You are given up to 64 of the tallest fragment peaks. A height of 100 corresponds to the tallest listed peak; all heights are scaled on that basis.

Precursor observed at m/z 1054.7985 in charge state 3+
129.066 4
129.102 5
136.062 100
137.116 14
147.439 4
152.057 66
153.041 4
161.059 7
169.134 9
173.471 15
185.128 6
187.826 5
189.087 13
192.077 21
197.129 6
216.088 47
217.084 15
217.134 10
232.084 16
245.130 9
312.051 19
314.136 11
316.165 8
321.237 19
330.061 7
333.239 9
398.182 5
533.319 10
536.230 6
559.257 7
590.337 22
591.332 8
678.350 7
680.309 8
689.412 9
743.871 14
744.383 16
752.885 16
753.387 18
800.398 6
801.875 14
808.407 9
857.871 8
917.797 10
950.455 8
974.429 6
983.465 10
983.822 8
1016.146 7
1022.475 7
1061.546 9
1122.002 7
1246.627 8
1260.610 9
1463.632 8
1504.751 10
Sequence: no peptide assigned
Neutral mass: 3161.374 Da

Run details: Sample from Homo sapiens. Hsp90β immunopurified, SDS-PAGE, trypsin/LysC digestion, SILAC heavy reference mixed 1:1; or miST digestion with TiO2 phosphopeptide enrichment. Orbitrap Fusion, nanoLC C18, PRM or DDA. The measurements were made on Orbitrap Fusion.